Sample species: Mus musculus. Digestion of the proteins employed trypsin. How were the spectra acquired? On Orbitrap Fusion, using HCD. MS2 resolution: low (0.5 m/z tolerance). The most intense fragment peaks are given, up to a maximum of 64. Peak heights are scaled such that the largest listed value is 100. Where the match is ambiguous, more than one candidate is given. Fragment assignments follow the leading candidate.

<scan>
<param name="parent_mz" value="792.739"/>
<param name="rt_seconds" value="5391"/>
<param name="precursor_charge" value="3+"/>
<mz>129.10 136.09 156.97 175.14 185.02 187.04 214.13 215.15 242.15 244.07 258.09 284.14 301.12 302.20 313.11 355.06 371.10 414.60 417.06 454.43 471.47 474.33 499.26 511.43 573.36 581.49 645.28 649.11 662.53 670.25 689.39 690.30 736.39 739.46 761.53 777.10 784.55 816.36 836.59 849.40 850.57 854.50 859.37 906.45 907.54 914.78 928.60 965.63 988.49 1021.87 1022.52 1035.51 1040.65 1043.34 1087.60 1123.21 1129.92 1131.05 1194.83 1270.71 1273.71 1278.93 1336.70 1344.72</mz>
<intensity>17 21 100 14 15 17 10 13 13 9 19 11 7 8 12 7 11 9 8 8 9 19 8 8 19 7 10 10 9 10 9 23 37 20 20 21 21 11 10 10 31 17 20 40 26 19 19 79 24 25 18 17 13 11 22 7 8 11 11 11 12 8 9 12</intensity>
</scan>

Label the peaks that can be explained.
{"175.14": "y1 +R", "474.33": "y4 +AVE", "573.36": "y5 +V", "736.39": "y6 +Y", "849.40": "y7 +L", "906.45": "y8 +G", "1035.51": "y9 +E", "1336.70": "y12 +DDA", "185.02": "b2 +AL", "739.46": "b7", "854.50": "b8 +D", "471.47": "b9²⁺ +S", "1040.65": "b10 +V", "1270.71": "b12 +DD", "1087.60": "y20-H2O²⁺", "1022.52": "b10-H2O", "662.53": "b13-H2O²⁺", "156.97": "a2 or y1-H2O", "136.09": "Y immonium", "907.54": "y8 isotope"}

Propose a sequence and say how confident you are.
ALARDLVDSVDDAEGLYVAVER
Probability: 99%

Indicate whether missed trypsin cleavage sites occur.
1, after R4.

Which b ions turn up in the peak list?
b2, b7, b8, b9, b10 and b12.